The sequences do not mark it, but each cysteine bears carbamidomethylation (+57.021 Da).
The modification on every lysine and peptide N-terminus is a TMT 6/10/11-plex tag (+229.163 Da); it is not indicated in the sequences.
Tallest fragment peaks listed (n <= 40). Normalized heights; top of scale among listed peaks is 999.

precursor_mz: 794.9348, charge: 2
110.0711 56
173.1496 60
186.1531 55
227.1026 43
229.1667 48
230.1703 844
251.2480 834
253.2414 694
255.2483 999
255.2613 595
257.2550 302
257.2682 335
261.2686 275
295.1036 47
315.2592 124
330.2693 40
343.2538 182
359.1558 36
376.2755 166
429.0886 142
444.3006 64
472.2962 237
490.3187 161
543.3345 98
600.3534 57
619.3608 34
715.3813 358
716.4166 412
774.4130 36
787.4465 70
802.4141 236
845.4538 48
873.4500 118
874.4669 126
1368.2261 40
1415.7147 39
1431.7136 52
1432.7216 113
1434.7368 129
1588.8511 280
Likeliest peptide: LEAGDSAPENK (very high, 99%)
Elemental formula: C62[13C]8H115N15[15N]2O24; Theoretical neutral mass: 1587.8510 Da; Precursor mass error: +2.5 ppm; Share of listed intensity explained: 41%; Bonds covered: 10 of 10; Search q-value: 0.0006; Protein's organism: Cyprinodon variegatus
Interpreted peaks:
376.28 → y1
490.32 → y2
619.36 → y3
716.42 → y4
787.45 → y5
343.25 → b1
472.30 → b2
543.33 → b3
600.35 → b4
715.38 → b5
802.41 → b6
873.45 → b7
315.26 → a1
444.30 → a2
774.41 → a6
845.45 → a7
1588.85 → prec
230.17 → tag ion

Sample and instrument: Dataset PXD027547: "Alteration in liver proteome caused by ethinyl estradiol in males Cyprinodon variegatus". The analysed material came from Cyprinodon variegatus. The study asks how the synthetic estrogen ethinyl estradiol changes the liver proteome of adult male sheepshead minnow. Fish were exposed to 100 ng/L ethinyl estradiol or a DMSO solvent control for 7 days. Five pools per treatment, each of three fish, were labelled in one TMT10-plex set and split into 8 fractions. Recorded for this sample: run type: fraction series; material: liver; sex: male; TMT mix: 5 ethinyl estradiol 100 ng/L pools and 5 solvent control (DMSO) pools; time: 7 days exposure. Proteins were digested with trypsin. The instrument in this experiment was LTQ Orbitrap Elite.